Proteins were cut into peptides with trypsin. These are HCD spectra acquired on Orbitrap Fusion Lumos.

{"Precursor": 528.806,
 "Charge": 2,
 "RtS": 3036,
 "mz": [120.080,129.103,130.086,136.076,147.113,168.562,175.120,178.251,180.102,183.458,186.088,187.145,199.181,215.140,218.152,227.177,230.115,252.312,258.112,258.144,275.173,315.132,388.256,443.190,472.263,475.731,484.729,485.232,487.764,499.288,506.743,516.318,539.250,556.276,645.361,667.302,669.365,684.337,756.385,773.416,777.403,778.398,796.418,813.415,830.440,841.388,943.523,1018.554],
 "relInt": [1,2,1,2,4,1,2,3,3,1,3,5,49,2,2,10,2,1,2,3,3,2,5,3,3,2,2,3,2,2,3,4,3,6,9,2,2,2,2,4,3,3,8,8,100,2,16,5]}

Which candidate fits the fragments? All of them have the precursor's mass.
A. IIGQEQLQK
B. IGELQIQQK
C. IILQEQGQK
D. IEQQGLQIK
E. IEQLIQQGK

A, which is IIGQEQLQK. b and y ions matched: 11 for A, 5 for B, 6 for C, 6 for D and 3 for E.

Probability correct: 99%
Assignments:
ion	m/z
y1-H2O	129.103
y1-NH3	130.086
y1	147.113
int GQ	186.088
a2	199.181
b2	227.177
int QE-CO	230.115
int QE	258.112
y2-NH3	258.144
y2	275.173
int GQE	315.132
y3	388.256
int GQEQ	443.190
y8++	472.263
y4-NH3	499.288
y4	516.318
y5	645.361
b6	669.365
y6-NH3	756.385
y6	773.416
y7-NH3	813.415
y7	830.440
y8	943.523